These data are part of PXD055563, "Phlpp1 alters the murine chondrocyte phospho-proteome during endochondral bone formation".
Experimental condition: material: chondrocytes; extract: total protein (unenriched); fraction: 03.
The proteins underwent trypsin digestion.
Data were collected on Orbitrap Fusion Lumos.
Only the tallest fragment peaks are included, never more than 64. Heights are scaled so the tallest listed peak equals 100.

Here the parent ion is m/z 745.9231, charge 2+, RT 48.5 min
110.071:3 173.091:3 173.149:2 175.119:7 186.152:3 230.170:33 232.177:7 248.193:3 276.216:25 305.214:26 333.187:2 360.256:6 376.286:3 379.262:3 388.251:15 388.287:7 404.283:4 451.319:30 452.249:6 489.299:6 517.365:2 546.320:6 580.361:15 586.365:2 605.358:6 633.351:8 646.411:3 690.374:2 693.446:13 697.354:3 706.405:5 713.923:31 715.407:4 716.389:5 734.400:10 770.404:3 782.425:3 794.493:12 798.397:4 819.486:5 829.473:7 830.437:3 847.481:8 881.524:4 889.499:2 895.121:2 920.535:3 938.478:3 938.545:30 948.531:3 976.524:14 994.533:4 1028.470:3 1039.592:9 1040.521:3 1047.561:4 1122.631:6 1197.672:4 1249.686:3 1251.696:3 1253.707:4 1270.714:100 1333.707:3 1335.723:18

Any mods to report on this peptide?
Yes, as follows: a TMTpro tag on the N-terminus, oxidation on M1 and a TMTpro tag on K8.

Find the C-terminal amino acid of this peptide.
The residue is lysine (K).

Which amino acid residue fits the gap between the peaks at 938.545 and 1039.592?
Between the peaks lies a gap of 101.047, matching threonine (T), for which the residue mass is 101.048.

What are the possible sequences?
{"(tmtpro)-M(ox)TGSTLEK(tmtpro)": "99%"}

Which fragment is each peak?
y1 (451.319), y2 (580.361), y3 (693.446), y4 (794.493), y5 (881.524), y6 (938.545), y7 (1039.592), b1 (452.249), b4 (697.354), b5 (798.397), b7 (1040.521), y6-H2O (920.535), b2-CH4SO (489.299), b3-CH4SO (546.320), b4-CH4SO (633.351), b5-CH4SO (734.400), b6-CH4SO (847.481), b7-CH4SO (976.524), a5 (770.404), prec-CH4SO++ (713.923), intact tag (305.214)

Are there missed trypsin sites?
Zero missed sites.

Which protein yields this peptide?
Collagen alpha-1(IX) chain (Col9a1, Q05722), residues 119 to 126.